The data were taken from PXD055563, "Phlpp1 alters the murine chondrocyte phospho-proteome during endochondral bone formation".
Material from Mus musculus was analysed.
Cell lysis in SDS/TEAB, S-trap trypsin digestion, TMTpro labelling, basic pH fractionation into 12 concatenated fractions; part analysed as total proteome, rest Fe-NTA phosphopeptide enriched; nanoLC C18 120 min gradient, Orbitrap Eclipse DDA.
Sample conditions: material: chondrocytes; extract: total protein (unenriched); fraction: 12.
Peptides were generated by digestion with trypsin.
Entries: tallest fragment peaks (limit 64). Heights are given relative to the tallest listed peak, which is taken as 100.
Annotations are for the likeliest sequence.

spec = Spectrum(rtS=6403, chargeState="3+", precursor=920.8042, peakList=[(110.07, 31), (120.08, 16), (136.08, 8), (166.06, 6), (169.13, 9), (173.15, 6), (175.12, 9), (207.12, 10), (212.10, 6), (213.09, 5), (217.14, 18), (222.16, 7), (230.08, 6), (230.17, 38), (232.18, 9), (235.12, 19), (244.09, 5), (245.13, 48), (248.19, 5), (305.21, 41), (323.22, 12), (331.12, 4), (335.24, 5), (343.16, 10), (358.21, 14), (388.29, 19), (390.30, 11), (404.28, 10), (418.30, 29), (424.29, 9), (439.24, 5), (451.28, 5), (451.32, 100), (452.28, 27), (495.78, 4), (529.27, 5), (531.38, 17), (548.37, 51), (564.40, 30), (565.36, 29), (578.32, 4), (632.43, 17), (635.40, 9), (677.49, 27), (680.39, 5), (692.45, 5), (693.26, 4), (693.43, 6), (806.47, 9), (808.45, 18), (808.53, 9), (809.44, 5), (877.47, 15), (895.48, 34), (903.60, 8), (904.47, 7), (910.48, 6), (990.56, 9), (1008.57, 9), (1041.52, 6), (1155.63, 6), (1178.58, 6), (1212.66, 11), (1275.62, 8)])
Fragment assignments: y1 at 451.32, y3 at 680.39, y4 at 809.44, y5 at 910.48, y6 at 1041.52, y7 at 1178.58, y8 at 1275.62, b1 at 452.28, b2 at 565.36, b3 at 693.43, b4 at 808.45, b5 at 895.48, b6 at 1008.57, b7 at 1155.63, b8 at 1212.66, b5-H2O at 877.47, b6-H2O at 990.56, a1 at 424.29, QDS internal at 331.12, immonium H at 110.07, immonium F at 120.08, whole tag at 305.21
Ranking: {"(tmtpro)-FIQDSIFGLC(cam)PHMTEDNK(tmtpro)": "firm, 99%"}
Modifications: a TMTpro tag on the N-terminus, carbamidomethylation on C10 and a TMTpro tag on K18
Formula: C110[13C]14H192N26[15N]4O36S2
Calculated monoisotopic mass: 2759.3908 Da
Backbone bonds with an ion: 15 of 17
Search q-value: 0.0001
Protein match: Protein disulfide-isomerase A3 (Pdia3, P27773)
Measured neutral mass: 2759.391 Da
Order not fixed by the main ion series: L9-C10, D16-N17